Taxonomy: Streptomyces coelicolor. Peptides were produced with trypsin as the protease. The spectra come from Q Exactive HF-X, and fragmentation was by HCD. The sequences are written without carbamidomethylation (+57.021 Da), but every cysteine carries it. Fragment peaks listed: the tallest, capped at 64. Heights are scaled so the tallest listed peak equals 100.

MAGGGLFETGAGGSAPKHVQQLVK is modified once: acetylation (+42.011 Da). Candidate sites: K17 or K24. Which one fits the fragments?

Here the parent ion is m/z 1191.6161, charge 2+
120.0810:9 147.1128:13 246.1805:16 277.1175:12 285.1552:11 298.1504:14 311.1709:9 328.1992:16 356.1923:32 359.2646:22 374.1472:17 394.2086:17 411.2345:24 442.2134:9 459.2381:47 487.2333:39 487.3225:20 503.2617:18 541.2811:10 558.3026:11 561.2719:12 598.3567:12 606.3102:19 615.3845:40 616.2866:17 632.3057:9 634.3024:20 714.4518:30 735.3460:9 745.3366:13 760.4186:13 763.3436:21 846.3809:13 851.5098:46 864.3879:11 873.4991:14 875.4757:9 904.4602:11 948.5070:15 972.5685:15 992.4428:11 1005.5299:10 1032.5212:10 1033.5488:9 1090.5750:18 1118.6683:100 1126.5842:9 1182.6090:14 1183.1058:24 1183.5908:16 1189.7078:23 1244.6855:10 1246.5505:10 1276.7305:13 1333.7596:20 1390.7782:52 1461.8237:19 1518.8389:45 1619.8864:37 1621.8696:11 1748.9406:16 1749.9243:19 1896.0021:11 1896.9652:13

The modified residue is K17: MAGGGLFETGAGGSAPK[Acetyl]HVQQLVK. The site that agrees with y5 at 615.3845, y6 at 714.4518 and y7 at 851.5098 is K17 and not K24.

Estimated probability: 0.99
Marked peaks: 147.11 [y1] | 246.18 [y2] | 359.26 [y3] | 487.32 [y4] | 615.38 [y5] | 714.45 [y6] | 851.51 [y7] | 1118.67 [y9] | 1189.71 [y10] | 1276.73 [y11] | 1333.76 [y12] | 1390.78 [y13] | 1461.82 [y14] | 1518.84 [y15] | 1619.89 [y16] | 1748.94 [y17] | 1896.00 [y18] | 948.51 [y18^2] | 1033.55 [y20^2] | 1090.58 [y22^2] | 374.15 [b5] | 487.23 [b6] | 634.30 [b7] | 763.34 [b8] | 864.39 [b9] | 992.44 [b11] | 598.36 [y5-NH3] | 616.29 [b7-H2O] | 745.34 [b8-H2O] | 846.38 [b9-H2O] | 1246.55 [b15-H2O] | 459.24 [a6] | 606.31 [a7] | 735.35 [a8] | 1182.61 [p-H2O^2] | 1183.11 [p-NH3^2] | 277.12 [FE internal] | 285.16 [GGGL internal] | 356.19 [VQQ internal] | 120.08 [Imm-F]